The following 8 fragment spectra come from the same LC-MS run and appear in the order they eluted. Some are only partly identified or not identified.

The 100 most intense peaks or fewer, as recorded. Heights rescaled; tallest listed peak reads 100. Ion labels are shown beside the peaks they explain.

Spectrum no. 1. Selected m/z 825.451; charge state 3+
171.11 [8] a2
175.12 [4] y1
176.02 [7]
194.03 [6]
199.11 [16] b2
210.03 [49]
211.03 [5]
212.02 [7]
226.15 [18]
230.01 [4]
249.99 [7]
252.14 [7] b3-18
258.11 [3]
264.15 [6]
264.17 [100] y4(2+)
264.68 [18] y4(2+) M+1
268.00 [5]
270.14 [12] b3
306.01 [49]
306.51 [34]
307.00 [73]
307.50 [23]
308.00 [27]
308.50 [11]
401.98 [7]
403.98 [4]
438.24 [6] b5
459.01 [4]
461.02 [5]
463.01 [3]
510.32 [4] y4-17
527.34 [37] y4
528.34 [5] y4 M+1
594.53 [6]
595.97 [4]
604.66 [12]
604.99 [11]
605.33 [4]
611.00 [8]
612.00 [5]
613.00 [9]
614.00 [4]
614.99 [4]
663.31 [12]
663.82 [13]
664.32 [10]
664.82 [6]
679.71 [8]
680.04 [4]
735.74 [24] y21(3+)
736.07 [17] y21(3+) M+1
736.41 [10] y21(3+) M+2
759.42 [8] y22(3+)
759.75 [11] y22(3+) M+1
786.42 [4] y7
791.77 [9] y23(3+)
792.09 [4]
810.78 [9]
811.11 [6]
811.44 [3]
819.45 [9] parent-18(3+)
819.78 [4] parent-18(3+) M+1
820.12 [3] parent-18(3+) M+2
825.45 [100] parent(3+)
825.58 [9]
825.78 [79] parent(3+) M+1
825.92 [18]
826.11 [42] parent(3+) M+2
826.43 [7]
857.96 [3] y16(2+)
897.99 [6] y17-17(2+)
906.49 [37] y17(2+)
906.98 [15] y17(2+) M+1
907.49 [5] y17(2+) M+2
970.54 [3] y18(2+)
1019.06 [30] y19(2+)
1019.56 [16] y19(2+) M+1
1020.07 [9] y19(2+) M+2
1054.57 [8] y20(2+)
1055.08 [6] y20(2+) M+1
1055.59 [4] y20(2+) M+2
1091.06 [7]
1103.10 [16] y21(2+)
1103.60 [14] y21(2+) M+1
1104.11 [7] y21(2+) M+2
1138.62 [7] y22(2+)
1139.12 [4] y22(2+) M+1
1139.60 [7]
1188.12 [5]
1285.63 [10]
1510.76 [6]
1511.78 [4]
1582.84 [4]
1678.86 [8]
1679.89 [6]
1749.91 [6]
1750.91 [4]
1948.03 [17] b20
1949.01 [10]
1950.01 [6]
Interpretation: TPAPAPKPPQVVTTTTTGSDPRVR (prob. 90%)
Molecular formula: C107H180N32O35
Bond coverage: 11 of 23

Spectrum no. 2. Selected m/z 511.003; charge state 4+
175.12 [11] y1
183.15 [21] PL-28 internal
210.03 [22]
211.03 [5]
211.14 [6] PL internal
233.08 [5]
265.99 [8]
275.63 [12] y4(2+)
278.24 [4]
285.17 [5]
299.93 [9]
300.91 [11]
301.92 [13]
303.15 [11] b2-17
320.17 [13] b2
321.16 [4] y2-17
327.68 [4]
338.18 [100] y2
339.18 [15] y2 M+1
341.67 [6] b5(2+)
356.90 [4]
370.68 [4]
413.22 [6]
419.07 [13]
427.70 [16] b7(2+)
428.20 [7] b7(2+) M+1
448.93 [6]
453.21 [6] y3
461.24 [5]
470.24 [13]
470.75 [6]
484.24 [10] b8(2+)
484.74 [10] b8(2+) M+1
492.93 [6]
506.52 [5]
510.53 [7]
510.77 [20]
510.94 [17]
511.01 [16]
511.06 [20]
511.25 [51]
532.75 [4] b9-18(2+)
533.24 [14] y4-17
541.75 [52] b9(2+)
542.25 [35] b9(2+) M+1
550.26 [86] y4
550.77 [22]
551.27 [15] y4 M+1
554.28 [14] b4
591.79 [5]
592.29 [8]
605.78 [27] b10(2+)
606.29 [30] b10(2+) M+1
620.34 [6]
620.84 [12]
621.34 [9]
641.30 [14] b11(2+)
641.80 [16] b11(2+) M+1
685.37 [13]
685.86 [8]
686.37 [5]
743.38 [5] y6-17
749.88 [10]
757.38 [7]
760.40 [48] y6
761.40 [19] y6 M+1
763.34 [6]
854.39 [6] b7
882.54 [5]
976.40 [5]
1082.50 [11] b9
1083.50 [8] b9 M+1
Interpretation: YRPHQN(+0.98)GIDQAPLPDYR (prob. 95%)
Molecular formula: C90H133N27O28
Bond coverage: 12 of 16

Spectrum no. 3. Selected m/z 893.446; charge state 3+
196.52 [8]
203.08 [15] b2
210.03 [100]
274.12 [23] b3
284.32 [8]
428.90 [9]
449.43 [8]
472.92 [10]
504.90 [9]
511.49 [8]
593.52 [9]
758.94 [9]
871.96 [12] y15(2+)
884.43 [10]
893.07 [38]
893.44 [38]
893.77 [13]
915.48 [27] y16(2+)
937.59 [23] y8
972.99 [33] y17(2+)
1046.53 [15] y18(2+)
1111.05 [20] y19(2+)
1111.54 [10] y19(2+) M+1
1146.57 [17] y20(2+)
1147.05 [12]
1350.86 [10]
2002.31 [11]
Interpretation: AMALAEFN(+0.98)STSNTSWEPKLQAPKR (prob. 90%)
Molecular formula: C117H184N32O38S
Bond coverage: 9 of 23

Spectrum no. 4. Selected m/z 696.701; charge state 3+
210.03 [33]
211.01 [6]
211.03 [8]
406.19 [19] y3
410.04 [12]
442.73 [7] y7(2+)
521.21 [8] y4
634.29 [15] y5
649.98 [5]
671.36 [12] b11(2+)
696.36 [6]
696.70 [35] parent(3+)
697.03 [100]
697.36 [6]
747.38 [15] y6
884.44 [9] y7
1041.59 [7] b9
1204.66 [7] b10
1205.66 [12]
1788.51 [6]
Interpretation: RLVLC(+57.02)TGQLYHILN(+0.98)AC(+57.02)R (prob. 90%)
Molecular formula: C90H150N28O25S2
Bond coverage: 6 of 16

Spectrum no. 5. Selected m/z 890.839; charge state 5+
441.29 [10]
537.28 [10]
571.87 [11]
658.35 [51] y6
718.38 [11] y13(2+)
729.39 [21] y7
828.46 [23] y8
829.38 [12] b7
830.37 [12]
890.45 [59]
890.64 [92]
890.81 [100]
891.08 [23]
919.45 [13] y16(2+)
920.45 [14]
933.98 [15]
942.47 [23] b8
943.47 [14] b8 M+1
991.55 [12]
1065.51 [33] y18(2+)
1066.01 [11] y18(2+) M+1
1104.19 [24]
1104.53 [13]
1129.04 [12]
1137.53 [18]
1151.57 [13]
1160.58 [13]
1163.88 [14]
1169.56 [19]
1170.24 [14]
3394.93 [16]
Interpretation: LKC(+57.02)TPNDLPVEQGERQPQNLYELC(+57.02)EWGHQVVAPASIDR at M+3 (prob. 55%)

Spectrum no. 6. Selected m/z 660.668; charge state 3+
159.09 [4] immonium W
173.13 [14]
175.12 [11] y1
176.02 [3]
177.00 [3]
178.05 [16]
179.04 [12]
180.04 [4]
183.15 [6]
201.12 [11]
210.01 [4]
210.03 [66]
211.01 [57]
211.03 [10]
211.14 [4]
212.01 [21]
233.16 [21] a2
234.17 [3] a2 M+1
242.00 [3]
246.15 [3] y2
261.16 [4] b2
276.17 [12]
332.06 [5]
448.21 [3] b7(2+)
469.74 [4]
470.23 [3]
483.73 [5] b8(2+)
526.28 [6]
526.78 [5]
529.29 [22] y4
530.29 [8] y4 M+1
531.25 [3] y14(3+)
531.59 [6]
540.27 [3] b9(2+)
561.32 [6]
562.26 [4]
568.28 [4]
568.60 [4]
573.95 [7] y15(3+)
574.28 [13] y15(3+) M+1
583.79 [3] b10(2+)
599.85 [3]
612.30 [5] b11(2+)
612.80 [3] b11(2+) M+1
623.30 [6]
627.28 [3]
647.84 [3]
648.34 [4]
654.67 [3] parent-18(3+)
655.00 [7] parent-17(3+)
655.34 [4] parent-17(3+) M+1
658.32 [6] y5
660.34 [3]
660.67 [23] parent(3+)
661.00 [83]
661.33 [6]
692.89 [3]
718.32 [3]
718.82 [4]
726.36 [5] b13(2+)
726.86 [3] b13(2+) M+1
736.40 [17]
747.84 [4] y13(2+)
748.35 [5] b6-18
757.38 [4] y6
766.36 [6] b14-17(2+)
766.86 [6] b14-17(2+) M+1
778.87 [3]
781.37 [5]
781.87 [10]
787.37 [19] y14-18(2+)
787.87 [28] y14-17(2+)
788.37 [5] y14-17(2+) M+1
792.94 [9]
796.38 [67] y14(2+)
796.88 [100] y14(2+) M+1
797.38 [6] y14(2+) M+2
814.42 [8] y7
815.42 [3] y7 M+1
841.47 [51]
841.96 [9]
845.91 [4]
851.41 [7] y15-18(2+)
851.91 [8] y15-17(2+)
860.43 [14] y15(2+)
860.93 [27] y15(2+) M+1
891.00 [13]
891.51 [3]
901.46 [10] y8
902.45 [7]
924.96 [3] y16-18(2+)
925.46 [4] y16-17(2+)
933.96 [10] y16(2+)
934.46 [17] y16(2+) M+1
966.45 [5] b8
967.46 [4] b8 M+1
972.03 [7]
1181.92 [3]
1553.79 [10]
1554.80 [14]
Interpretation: LFKPLEEALSGVEPWAR plus a calcium ion in place of two protons (+37.947 Da), site not determined (prob. 90%)

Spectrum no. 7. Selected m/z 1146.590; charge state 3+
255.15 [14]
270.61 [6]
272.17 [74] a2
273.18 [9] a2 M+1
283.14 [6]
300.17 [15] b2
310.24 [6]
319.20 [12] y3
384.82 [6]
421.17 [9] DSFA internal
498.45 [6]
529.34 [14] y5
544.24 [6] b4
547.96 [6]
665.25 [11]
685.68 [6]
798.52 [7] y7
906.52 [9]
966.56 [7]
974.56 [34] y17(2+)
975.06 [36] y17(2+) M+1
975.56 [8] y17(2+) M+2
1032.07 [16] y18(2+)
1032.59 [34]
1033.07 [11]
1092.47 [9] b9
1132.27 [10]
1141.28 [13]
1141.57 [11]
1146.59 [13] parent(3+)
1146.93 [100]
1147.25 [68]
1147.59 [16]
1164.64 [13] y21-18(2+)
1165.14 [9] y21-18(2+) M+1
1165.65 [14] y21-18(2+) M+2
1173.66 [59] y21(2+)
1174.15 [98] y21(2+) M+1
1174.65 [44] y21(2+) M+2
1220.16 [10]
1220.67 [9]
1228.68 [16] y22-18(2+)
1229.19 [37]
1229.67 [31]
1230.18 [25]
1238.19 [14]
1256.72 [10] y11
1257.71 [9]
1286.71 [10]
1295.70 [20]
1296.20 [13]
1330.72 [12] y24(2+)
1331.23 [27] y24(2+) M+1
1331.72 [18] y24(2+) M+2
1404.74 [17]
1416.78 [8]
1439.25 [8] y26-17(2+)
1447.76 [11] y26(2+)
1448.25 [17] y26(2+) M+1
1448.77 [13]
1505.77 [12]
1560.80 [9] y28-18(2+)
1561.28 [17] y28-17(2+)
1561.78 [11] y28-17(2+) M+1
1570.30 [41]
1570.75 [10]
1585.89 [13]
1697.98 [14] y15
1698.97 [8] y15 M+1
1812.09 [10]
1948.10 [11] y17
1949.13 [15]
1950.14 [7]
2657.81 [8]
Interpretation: WIEDSFADQPSVN(+0.98)HIINTLSEIERLPITAK (prob. 80%) / WIEDSFADQPSVNHIIN(+0.98)TLSEIERLPITAK (prob. 10%)

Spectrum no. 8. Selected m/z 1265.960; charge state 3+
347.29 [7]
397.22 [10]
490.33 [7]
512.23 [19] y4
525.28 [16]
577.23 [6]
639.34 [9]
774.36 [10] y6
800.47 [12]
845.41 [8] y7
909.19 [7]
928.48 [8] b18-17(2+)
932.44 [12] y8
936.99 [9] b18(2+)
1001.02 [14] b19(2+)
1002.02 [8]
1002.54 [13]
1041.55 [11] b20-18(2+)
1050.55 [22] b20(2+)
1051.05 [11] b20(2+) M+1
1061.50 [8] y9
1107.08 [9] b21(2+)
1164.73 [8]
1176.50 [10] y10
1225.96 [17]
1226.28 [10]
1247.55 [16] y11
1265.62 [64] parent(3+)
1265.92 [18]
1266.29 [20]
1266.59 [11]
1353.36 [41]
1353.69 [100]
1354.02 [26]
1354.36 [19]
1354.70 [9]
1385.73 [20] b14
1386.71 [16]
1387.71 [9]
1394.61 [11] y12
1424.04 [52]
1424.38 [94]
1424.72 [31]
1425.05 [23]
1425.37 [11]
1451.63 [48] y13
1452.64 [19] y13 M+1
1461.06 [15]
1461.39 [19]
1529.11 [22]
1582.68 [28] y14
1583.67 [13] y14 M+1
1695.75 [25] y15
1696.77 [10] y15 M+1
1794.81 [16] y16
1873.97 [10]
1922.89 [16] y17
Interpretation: KAALEDGAKESLTAPNYLQVLMGFADESAYVYDSK at M+1 (prob. 90%)
Molecular formula: C169H260N40O57S
Bond coverage: 14 of 34

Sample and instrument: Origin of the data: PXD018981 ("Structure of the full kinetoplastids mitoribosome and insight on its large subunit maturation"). Organisms in this study: Leishmania tarentolae and Trypanosoma cruzi cruzi. Proteins precipitated in cold ammonium acetate/methanol, digested with trypsin, analysed by nanoLC-MS/MS on a Q Exactive Plus with EASY-nanoLC 1000, label-free. Digestion enzyme: trypsin.